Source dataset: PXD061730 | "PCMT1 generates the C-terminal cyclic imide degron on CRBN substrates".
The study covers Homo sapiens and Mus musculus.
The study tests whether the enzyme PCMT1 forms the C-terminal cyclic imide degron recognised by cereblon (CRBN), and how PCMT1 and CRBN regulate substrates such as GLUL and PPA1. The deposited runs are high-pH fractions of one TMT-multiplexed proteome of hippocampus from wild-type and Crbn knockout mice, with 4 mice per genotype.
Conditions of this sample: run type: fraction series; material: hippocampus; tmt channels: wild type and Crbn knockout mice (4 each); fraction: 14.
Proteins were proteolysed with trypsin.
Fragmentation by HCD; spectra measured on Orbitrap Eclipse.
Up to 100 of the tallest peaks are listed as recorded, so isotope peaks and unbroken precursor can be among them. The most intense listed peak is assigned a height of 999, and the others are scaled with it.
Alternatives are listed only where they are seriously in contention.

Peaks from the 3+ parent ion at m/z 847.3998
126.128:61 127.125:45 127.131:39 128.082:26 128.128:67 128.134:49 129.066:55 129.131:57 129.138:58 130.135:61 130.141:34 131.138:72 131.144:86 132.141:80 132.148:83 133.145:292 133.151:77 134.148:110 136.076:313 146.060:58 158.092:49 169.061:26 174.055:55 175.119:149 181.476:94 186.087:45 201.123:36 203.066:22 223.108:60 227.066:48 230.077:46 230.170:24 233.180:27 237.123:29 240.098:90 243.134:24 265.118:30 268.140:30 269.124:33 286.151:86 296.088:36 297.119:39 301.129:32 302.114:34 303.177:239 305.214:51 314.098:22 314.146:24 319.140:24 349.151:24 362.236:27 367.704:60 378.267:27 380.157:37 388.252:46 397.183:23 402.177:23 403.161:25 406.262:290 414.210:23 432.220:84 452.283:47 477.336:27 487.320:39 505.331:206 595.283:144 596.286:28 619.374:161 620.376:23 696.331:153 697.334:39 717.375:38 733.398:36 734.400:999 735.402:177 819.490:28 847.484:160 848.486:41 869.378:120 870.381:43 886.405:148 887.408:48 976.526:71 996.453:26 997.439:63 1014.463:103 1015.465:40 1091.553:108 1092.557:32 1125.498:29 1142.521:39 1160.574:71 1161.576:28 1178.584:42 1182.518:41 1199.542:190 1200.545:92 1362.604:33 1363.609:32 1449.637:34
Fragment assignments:
| m/z | ion |
|---|---|
| 175.119 | y1 +R |
| 303.177 | y2 +Q |
| 432.220 | y3 +E |
| 595.283 | y4 +Y |
| 696.331 | y5 +T |
| 886.405 | y6 +W[+3.9949] |
| 1014.463 | y7 +Q |
| 1142.521 | y8 +Q |
| 1199.542 | y9 +G |
| 1362.604 | y10 +Y |
| 1449.637 | y11 +S |
| 406.262 | b1 +[+304.2071]-T |
| 505.331 | b2 +V |
| 619.374 | b3 +N |
| 734.400 | b4 +D |
| 976.526 | b6 +LE |
| 1091.553 | b7 +D |
| 1178.584 | b8 +S |
| 158.092 | y1-NH3 |
| 286.151 | y2-NH3 |
| 414.210 | y3-H2O |
| 869.378 | y6-NH3 |
| 996.453 | y7-H2O |
| 997.439 | y7-NH3 |
| 1125.498 | y8-NH3 |
| 1182.518 | y9-NH3 |
| 487.320 | b2-H2O |
| 717.375 | b4-NH3 |
| 1160.574 | b8-H2O |
| 378.267 | a1 |
| 477.336 | a2 |
| 186.087 | internal-GQ |
| 203.066 | internal-DS |
| 230.077 | internal-ND |
| 237.123 | internal-TY-CO |
| 243.134 | internal-LE |
| 265.118 | internal-TY |
| 314.146 | internal-GQQ |
| 319.140 | internal-QW[+3.9949] |
| 349.151 | internal-YGQ |
| 136.076 | immonium Y |
| 305.214 | tag ion |
| 126.128 | reporter ion |
| 127.125 | reporter ion |
| 127.131 | reporter ion |
| 128.128 | reporter ion |
| 128.134 | reporter ion |
| 129.131 | reporter ion |
| 129.138 | reporter ion |
| 130.135 | reporter ion |
| 130.141 | reporter ion |
| 131.138 | reporter ion |
| 131.144 | reporter ion |
| 132.141 | reporter ion |
| 132.148 | reporter ion |
| 133.145 | reporter ion |
| 133.151 | reporter ion |
| 134.148 | reporter ion |
| 596.286 | y4 13C |
| 620.376 | b3 13C |
| 697.334 | y5 13C |
| 735.402 | b4 13C |
| 870.381 | y6-NH3 13C |
| 887.408 | y6 13C |
| 1015.465 | y7 13C |
| 1092.557 | b7 13C |
| 1161.576 | b8-H2O 13C |
| 1200.545 | y9 13C |
| 1363.609 | y10 13C |
Possible peptides:
- [+304.2071]-TVNDLEDSYGQQW[+3.9949]TYEQR 90%
PTMs: a TMTpro tag on the N-terminus and oxidation to kynurenine on W13 | Chemical formula: C103[13C]7H163N27[15N]2O40 | Share of listed intensity explained: 82% | Bonds covered: 16 of 17 | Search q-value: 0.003